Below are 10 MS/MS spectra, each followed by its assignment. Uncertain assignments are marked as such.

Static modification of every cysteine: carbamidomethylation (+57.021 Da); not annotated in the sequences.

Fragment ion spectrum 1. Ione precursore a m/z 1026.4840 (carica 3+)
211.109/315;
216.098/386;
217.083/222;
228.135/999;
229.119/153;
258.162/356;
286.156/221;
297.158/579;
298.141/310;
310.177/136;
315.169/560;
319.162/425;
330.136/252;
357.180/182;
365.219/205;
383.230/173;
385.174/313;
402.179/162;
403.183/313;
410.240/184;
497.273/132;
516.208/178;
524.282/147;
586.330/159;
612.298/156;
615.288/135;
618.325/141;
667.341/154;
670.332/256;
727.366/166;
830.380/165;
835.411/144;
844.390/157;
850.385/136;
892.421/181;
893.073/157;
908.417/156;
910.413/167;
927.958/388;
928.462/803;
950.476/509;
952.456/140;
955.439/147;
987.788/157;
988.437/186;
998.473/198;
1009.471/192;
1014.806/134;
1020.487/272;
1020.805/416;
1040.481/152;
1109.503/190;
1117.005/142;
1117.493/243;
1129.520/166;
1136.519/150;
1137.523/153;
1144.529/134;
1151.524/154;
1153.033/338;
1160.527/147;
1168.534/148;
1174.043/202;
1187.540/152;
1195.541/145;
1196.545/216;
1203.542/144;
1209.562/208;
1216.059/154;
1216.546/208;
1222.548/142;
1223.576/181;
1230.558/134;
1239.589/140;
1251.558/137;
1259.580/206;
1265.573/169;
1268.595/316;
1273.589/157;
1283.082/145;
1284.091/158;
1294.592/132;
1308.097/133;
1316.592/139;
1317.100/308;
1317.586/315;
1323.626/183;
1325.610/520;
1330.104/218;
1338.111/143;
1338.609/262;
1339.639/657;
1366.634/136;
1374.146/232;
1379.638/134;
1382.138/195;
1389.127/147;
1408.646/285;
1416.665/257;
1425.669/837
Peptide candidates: no reliable match

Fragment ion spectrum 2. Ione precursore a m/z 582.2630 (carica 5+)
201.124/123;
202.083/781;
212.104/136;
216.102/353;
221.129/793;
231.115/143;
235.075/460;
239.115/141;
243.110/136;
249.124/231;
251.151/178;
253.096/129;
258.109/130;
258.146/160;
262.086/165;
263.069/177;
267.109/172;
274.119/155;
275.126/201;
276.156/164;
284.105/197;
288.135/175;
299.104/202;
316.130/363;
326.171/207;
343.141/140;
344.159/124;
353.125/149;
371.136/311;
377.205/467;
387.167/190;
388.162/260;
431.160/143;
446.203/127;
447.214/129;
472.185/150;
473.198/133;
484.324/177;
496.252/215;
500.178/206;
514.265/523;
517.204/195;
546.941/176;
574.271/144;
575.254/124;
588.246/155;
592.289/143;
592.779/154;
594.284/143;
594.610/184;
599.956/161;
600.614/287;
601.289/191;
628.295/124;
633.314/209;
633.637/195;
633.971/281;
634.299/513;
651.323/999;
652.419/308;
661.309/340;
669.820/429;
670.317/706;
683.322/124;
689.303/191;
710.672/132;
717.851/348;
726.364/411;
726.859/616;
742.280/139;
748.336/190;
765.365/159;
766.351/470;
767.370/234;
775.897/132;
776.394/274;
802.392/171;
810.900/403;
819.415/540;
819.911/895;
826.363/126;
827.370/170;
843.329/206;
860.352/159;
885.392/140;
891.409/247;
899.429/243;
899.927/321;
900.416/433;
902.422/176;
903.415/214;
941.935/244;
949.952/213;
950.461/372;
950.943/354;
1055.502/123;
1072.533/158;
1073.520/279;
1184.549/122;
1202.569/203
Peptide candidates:
- SNWEAGNTFTCSVLHEGLHN[+0.9840]HHTEK as its M+1 isotope, 80%
- SNWEAGN[+0.9840]TFTCSVLHEGLHN[+0.9840]HHTEK, 10%
The extra dalton could be deamidation or an isotope peak.
Assigned peaks (best match): b2 at 202.08, NT internal at 216.10, HT internal at 239.12, AGN internal at 243.11, y4-NH3++ at 249.12, LH internal at 251.15, HN[+0.9840] internal at 253.10, EAG internal at 258.11, y2-H2O at 258.15, TC internal at 262.09, HE internal at 267.11, HH internal at 275.13, y2 at 276.16, WE-CO internal at 288.14, WE internal at 316.13, y5++ at 326.17, AGNT internal at 344.16, b3-NH3 at 371.14, y3 at 377.21, WEA internal at 387.17, b3 at 388.16, y11+++ at 447.21, y4-H2O at 496.25, b4-NH3 at 500.18, y4 at 514.27, b4 at 517.20, y14+++ at 546.94, b5 at 588.25, y10-H2O++ at 592.78, y5-H2O at 633.31, y16+++ at 633.97, y5-NH3 at 634.30, y5 at 651.32, y11-H2O++ at 661.31, y11++ at 670.32, y12-H2O++ at 717.85, y12++ at 726.86, b7-NH3 at 742.28, y6-H2O at 748.34, y6 at 766.35, y13++ at 776.39, y14-H2O++ at 810.90, y14++ at 819.91, b8-NH3 at 843.33, b8 at 860.35, y7-H2O at 885.39, y15-NH3++ at 891.41, y15++ at 899.93, y23+++ at 902.42, y7 at 903.42, y16-NH3++ at 941.94, y16++ at 950.46, y9-H2O at 1055.50, y9 at 1073.52, y10-H2O at 1184.55, y10 at 1202.57

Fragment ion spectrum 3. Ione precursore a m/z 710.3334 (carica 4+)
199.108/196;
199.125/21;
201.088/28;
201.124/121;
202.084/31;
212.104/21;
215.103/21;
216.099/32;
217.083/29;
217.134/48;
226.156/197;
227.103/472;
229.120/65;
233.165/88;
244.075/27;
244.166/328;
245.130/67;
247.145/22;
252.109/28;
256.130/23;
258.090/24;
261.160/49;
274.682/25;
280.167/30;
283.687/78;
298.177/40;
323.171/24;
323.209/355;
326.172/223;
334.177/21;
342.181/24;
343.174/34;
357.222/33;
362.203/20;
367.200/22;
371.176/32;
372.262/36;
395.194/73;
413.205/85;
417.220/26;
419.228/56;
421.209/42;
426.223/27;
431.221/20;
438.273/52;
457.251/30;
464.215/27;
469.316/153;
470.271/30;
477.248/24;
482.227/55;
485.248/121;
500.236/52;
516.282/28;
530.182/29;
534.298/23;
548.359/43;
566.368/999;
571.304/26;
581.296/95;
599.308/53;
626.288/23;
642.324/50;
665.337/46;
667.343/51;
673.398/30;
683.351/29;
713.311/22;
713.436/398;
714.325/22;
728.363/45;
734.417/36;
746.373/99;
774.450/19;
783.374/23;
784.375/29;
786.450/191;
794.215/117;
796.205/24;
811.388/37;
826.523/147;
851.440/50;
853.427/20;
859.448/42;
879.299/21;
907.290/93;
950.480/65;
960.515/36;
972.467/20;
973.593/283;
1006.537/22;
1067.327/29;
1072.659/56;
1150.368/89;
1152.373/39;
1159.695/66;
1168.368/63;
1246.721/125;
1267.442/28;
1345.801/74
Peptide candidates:
- AEDLAVYYCQQYYSYPRTFGGGTK as its M+1 isotope, 55%
Assigned peaks: b2 at 201.09, y7++ at 334.18, y4 at 362.20, y5 at 419.23, b5-H2O at 482.23, b5 at 500.24, b6-H2O at 581.30, b6 at 599.31, y7 at 667.34

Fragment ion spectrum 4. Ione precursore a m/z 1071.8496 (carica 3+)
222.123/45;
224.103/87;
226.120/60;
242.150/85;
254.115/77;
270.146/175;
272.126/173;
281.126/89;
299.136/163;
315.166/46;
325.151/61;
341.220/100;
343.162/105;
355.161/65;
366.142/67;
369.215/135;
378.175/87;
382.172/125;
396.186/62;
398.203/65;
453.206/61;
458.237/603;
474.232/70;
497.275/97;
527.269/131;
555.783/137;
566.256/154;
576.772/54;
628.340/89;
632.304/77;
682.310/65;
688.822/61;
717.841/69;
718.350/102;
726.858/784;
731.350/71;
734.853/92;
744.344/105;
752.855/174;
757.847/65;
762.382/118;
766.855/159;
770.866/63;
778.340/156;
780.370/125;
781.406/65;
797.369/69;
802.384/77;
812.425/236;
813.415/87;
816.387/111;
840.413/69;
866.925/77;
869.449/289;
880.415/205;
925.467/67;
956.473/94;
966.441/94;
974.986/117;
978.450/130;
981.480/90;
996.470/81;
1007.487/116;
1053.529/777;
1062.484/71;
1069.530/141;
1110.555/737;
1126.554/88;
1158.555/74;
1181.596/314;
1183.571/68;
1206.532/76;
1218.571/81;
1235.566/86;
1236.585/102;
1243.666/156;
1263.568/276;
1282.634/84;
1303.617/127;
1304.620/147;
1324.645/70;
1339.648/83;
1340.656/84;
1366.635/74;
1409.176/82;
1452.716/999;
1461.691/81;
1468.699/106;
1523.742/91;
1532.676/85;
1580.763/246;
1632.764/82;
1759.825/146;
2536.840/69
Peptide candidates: not identified

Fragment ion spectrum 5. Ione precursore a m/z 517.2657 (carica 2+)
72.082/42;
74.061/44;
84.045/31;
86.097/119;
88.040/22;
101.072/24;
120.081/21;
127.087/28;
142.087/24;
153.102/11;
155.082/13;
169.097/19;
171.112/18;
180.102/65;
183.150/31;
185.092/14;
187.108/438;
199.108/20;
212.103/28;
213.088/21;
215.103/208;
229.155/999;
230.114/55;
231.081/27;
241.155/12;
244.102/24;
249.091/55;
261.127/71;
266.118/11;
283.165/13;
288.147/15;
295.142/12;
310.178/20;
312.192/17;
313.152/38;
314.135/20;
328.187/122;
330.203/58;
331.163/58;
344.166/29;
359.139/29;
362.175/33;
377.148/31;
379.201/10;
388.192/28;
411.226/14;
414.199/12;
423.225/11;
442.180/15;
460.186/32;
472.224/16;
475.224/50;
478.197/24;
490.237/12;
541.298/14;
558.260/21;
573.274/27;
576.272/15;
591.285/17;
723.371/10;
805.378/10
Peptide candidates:
- DVLM[+15.9949]TQTPL, 99%
Assigned peaks: V immonium at 72.08, T immonium at 74.06, Q-NH3 immonium at 84.05, L/I immonium at 86.10, a1 at 88.04, Q immonium at 101.07, TP-CO internal at 171.11, a2 at 187.11, TP internal at 199.11, TQ-H2O internal at 212.10, b2 at 215.10, y2 at 229.16, TQ internal at 230.11, M[+15.9949]T-H2O internal at 231.08, M[+15.9949]T internal at 249.09, LM[+15.9949] internal at 261.13, b3-H2O at 310.18, y3-H2O at 312.19, TQT-H2O internal at 313.15, b3 at 328.19, y3 at 330.20, TQT internal at 331.16, LM[+15.9949]T-H2O internal at 344.17, M[+15.9949]TQ-H2O internal at 359.14, LM[+15.9949]T internal at 362.18, M[+15.9949]TQ internal at 377.15, b4-CH4SO at 411.23, b4 at 475.22, M[+15.9949]TQT internal at 478.20, LM[+15.9949]TQ internal at 490.24, y5-H2O at 541.30, b5-H2O at 558.26, b5 at 576.27, b7 at 805.38

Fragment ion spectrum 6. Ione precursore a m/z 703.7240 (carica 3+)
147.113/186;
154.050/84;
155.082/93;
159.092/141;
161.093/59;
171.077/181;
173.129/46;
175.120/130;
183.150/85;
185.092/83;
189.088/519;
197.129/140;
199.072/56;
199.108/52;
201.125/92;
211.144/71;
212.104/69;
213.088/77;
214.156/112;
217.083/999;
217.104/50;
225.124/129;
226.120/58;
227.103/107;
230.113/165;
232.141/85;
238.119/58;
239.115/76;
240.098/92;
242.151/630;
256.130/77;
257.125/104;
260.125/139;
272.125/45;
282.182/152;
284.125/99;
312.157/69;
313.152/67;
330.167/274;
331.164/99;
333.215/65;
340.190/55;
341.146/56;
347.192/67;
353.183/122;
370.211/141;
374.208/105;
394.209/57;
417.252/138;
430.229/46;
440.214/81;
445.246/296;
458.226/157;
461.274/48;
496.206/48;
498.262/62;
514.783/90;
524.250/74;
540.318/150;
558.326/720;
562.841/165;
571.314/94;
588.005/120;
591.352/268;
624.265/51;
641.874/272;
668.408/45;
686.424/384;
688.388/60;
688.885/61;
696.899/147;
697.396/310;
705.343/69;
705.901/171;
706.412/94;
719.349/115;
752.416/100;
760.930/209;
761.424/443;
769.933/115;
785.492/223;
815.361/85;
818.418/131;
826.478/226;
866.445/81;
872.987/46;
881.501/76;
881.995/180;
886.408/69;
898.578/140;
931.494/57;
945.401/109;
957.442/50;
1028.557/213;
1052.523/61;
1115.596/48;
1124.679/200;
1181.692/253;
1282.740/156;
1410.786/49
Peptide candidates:
- MQVQLQQPGAELVKPGASVK as its M+1 isotope, 90%
Assigned peaks: y1 at 147.11, y3 at 333.22, y5 at 461.27, y6-H2O at 540.32, y6 at 558.33, y7-H2O at 668.41, y7 at 686.42, precursor-H2O+++ at 697.40, y8 at 785.49, y9 at 898.58

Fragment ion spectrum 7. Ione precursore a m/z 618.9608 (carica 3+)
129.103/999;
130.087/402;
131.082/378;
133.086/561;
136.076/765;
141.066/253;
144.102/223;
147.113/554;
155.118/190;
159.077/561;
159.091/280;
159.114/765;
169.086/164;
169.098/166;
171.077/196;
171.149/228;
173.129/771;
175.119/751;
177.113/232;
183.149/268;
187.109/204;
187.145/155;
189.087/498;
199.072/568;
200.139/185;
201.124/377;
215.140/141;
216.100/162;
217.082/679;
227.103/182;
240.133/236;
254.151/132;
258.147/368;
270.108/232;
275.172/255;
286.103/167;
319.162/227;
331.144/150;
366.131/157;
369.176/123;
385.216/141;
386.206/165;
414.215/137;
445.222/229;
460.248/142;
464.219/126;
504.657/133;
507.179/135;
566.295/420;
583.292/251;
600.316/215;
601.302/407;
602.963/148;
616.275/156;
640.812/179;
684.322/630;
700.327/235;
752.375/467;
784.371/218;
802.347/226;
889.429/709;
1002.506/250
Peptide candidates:
- ASQ[+0.9840]SISN[+0.9840]YLHWYQQK, 95%
Assigned peaks: y1-H2O at 129.10, y1-NH3 at 130.09, a2 at 131.08, Y immonium at 136.08, b2-H2O at 141.07, y1 at 147.11, b2 at 159.08, W immonium at 159.09, y2-NH3 at 258.15, b3-H2O at 270.11, y2 at 275.17, SN[+0.9840]Y internal at 366.13, y3-NH3 at 386.21, YLH internal at 414.22, y6++ at 445.22, y4 at 566.30, y8++ at 583.29, y9++ at 640.81, y10++ at 684.32, y5 at 752.38, y12++ at 784.37, y6 at 889.43, y7 at 1002.51

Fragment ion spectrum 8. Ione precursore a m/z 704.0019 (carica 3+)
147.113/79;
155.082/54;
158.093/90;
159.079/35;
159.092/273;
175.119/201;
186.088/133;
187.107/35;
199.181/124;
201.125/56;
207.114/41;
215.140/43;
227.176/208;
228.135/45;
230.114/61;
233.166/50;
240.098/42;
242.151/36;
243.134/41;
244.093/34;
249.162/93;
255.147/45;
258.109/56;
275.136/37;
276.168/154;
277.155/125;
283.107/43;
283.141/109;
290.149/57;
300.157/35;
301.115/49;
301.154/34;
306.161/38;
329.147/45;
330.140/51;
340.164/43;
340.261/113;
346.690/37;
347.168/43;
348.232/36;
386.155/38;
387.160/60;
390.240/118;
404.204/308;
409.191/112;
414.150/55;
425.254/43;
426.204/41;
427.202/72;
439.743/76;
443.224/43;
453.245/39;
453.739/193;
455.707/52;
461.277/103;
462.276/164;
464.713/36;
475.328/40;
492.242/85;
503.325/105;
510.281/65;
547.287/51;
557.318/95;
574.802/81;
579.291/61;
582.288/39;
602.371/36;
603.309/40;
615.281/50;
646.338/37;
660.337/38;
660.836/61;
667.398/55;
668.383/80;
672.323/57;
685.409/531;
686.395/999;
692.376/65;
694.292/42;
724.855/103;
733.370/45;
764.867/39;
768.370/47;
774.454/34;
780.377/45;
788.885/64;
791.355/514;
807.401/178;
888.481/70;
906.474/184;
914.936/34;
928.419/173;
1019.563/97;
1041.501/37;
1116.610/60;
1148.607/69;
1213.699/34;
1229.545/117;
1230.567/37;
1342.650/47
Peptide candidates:
- PGQGLEWIGMIHPSDSETR, 90%
Assigned peaks: b2 at 155.08, y1-NH3 at 158.09, W immonium at 159.09, y1 at 175.12, a3 at 255.15, y2 at 276.17, b3 at 283.14, GLE internal at 300.16, b4 at 340.16, a5 at 425.25, b5 at 453.25, y8-H2O++ at 455.71, y8++ at 464.71, y4 at 492.24, b6 at 582.29, y11++ at 615.28, b12++ at 660.34, b12++ 13C at 660.84, y6 at 694.29, y13++ at 764.87, b7 at 768.37, y7 at 791.36, y8 at 928.42, y9 at 1041.50, y11 at 1229.55, y12 at 1342.65

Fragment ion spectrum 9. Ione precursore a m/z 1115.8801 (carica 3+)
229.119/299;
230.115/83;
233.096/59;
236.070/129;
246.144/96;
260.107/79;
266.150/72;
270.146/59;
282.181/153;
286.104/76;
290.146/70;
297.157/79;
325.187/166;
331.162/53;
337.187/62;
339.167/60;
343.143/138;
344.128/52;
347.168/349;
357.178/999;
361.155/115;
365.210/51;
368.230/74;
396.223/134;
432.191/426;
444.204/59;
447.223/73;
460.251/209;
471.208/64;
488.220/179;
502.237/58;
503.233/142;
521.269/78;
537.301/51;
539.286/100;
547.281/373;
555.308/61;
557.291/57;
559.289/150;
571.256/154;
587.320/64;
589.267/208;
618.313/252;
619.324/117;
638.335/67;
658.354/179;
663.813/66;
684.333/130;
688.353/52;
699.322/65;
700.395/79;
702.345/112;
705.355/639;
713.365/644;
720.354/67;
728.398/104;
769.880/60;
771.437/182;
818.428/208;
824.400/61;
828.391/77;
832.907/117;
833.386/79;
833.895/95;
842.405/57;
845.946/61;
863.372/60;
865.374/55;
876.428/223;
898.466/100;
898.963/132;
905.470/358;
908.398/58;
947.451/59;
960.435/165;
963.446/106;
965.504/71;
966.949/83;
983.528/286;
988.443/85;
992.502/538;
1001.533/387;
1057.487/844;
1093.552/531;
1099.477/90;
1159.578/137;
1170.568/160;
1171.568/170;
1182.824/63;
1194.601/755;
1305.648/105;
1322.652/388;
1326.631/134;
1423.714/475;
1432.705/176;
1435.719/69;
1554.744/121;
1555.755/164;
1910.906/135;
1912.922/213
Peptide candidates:
- GLLLLCFQGTRCDIQM[+15.9949]TQTTSSLSASLGDR, 90%
Assigned peaks: y2 at 290.15, TQT internal at 331.16, y3 at 347.17, DIQ internal at 357.18, y4 at 460.25, y5 at 547.28, y6 at 618.31, y7 at 705.36, y8 at 818.43, y9 at 905.47, y10 at 992.50, y11 at 1093.55, y12 at 1194.60, y13-NH3 at 1305.65, y13 at 1322.65, y14 at 1423.71

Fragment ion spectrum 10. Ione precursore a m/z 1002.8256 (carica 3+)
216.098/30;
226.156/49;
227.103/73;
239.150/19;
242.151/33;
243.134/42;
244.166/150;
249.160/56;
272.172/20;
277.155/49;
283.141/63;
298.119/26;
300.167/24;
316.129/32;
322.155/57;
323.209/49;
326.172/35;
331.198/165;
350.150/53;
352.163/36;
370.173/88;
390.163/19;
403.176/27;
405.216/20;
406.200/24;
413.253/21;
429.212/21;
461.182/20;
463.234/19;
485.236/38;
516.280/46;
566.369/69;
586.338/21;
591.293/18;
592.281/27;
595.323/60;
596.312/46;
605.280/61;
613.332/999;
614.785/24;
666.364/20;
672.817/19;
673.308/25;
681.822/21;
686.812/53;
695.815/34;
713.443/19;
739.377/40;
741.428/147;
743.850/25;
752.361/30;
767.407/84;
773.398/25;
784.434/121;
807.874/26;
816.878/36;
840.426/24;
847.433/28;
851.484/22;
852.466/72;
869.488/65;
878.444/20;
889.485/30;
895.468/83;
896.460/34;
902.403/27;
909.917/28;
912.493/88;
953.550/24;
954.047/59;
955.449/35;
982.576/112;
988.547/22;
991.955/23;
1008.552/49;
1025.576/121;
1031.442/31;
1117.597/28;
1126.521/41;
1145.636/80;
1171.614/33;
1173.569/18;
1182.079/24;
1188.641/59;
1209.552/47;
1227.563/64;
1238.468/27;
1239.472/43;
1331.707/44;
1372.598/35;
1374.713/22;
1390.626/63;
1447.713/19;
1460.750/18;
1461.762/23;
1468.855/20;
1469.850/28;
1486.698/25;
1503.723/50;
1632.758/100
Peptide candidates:
- VSITCKASQNVGSDVAWYQQK[+43.0058]PGQSPK, 35%
Assigned peaks: y2-H2O at 226.16, y2 at 244.17, PGQ internal at 283.14, y3 at 331.20, PGQS internal at 370.17, SQNV internal at 429.21, y5 at 516.28, YQQK[+43.0058] internal at 591.29, y6-H2O at 595.32, y6-NH3 at 596.31, y6 at 613.33, y7-NH3 at 767.41, y7 at 784.43, b8 at 847.43, y8-NH3 at 895.47, y8 at 912.49, y12 at 1460.75, y12 13C at 1461.76

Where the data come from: The sample was digested using trypsin. Data were collected with HCD fragmentation on Q Exactive HF.